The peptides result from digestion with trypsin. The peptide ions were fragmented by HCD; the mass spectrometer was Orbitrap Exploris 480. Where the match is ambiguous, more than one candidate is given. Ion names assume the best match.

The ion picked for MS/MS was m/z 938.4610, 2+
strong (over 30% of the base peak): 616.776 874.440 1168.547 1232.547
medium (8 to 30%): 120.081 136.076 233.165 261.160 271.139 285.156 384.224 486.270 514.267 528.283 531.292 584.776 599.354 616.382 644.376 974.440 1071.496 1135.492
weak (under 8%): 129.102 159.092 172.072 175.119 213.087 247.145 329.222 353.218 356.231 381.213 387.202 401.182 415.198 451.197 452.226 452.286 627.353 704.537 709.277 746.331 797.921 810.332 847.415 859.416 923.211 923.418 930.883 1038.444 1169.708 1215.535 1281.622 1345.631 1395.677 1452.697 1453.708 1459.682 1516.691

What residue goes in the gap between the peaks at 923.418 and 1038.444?
gap=115.026; residue=aspartate (D); residue mass=115.027

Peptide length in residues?
The peptide is 16 residues long.

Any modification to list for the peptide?
Yes (oxidation on M15).

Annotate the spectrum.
[(120.081, "F immonium"), (172.072, "internal-GN"), (175.119, "y1"), (213.087, "internal-PD"), (233.165, "a2"), (247.145, "internal-FV"), (261.160, "b2"), (271.139, "internal-VGN"), (285.156, "internal-GNL"), (384.224, "internal-VGNL"), (387.202, "y3-CH4SO"), (451.197, "y3"), (514.267, "b5-NH3"), (531.292, "b5"), (584.776, "y10-CH4SO 2+"), (616.382, "a6"), (616.776, "y10 2+"), (627.353, "b6-NH3"), (644.376, "b6"), (709.277, "y5"), (746.331, "y6-CH4SO"), (810.332, "y6"), (859.416, "y7-CH4SO"), (923.418, "y7"), (974.440, "y8-CH4SO"), (1038.444, "y8"), (1071.496, "y9-CH4SO"), (1135.492, "y9"), (1168.547, "y10-CH4SO"), (1215.535, "y10-NH3"), (1232.547, "y10"), (1345.631, "y11"), (1395.677, "y12-CH4SO"), (1452.697, "y13-CH4SO"), (1453.708, "y13-CH4SO 13C"), (1459.682, "y12"), (1516.691, "y13")]

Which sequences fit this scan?
LFVGNLPPDITEEEM(+15.99)R
Certainty: 99%
Competing matches: none found